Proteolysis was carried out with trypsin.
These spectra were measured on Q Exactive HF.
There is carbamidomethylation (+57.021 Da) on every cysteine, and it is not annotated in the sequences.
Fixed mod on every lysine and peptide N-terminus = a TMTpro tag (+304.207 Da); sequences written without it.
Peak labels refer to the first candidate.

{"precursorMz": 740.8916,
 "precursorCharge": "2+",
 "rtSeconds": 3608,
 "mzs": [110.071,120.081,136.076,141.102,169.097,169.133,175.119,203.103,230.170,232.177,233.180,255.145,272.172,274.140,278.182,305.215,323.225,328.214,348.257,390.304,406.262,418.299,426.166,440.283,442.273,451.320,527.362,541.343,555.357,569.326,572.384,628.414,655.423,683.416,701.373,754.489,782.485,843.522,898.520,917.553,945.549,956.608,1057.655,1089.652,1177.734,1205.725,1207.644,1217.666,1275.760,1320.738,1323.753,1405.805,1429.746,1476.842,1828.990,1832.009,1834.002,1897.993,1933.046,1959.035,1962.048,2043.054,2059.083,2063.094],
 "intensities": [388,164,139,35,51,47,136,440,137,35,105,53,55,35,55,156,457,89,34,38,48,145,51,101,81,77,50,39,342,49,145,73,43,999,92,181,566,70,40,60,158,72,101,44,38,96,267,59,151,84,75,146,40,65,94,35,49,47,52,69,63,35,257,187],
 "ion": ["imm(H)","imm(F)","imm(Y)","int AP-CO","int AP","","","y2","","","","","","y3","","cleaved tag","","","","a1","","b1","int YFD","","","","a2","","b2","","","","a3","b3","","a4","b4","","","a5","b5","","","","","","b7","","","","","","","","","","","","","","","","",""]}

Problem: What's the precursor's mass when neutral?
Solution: 1479.769 Da. Working: subtract the proton mass 1.00728 from the m/z, then multiply by 2.

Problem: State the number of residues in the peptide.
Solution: Number of residues: 10.

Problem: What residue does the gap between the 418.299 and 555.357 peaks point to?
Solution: The gap equals 137.058 and corresponds to histidine (H), which has a residue mass of 137.059.

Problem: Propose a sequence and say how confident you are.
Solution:
- LHQVYFDAPS: 99%

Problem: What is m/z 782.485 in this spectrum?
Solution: The peak at m/z 782.485 is assigned to b4, which represents the first 4 residues (LHQV), charge 1+.

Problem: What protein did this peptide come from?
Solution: Synaptophysin (Syp, P07825), residues 71 to 80.